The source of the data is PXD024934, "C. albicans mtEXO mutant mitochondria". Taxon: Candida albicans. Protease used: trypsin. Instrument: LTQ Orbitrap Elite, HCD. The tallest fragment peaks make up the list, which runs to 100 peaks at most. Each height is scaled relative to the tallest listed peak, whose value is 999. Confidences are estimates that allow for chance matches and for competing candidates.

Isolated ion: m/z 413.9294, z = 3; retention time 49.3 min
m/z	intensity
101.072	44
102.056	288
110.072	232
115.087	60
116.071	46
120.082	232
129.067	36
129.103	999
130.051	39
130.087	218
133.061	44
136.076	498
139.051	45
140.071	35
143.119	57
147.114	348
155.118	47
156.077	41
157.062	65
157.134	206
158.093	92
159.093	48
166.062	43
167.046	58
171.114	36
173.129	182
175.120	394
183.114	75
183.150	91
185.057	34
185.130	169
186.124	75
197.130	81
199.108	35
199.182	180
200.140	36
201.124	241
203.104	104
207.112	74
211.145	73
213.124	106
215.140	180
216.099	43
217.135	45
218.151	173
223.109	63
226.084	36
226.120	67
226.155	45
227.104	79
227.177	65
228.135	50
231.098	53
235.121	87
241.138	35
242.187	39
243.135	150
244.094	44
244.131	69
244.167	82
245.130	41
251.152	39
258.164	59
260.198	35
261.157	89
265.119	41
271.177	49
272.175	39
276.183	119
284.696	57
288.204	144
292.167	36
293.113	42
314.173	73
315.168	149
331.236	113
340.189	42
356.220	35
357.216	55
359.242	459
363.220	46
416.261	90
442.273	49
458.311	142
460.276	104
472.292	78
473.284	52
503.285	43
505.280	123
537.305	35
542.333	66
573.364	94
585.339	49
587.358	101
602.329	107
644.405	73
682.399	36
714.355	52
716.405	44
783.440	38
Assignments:
y1	147.114
y2	218.151
y3	331.236
y4	460.276
y5	573.364
y6	644.405
b2++	129.103
y1-NH3	130.087
y2-H2O	200.140
y2-NH3	201.124
y4-H2O	442.273
internal ELA	314.173
internal PEL	340.189
internal LEL	356.220
imm(E)	102.056
Candidate sequences:
#1 KKPELALELAK	99%
Modified residues: none
Chemical formula: C57H102N14O16
Explained intensity: 28%
Cleavages seen: 7 of 10
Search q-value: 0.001
From protein: Exomer complex subunit (BUD7, Q59N76)
Residues: 306-316
Protein's organism: Candida albicans
Residues whose order the peaks leave open: P3-L5